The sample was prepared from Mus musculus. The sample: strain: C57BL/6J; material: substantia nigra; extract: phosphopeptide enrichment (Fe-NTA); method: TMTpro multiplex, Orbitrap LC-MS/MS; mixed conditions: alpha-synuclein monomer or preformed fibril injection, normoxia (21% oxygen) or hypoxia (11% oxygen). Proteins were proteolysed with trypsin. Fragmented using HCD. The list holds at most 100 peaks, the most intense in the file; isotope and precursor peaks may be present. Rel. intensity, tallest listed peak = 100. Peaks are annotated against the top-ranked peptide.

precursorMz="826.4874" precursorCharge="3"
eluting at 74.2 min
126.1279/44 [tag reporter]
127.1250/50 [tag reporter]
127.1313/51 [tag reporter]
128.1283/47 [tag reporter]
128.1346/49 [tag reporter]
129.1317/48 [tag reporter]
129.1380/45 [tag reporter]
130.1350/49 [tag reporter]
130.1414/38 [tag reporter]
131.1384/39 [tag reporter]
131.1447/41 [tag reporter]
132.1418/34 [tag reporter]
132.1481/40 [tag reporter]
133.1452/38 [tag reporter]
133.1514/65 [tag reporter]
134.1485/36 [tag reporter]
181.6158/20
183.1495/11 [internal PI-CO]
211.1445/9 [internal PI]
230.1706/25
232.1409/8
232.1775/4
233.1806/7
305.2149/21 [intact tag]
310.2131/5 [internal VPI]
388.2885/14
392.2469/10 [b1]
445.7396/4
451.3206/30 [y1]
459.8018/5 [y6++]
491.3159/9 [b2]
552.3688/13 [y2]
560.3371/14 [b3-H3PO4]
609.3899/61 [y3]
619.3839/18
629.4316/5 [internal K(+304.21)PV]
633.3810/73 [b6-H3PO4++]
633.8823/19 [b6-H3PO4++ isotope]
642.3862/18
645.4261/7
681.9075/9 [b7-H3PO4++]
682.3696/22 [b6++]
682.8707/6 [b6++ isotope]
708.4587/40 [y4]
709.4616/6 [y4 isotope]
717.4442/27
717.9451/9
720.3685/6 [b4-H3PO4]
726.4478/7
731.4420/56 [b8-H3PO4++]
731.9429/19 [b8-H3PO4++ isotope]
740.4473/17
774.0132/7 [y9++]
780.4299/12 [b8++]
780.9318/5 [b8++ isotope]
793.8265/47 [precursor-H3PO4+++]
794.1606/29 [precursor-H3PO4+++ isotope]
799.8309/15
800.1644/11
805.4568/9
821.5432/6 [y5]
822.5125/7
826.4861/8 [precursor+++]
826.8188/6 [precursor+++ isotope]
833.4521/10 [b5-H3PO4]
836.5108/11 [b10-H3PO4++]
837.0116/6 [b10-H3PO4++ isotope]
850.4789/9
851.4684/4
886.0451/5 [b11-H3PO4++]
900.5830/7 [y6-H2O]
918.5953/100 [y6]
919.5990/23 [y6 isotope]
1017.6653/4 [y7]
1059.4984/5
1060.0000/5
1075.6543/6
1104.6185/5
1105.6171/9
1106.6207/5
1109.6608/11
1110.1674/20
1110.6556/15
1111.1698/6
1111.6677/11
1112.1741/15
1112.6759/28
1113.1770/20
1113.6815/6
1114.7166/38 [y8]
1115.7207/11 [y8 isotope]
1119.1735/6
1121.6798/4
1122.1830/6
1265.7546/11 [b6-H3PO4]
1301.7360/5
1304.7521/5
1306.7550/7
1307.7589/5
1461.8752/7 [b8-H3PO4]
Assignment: (+304.21)-SVS(+79.97)C(+57.02)LK(+304.21)PVPIVGTK(+304.21)
Probability correct: 0.99
Precursor mass error: +3.8 ppm | Taxon: Mus musculus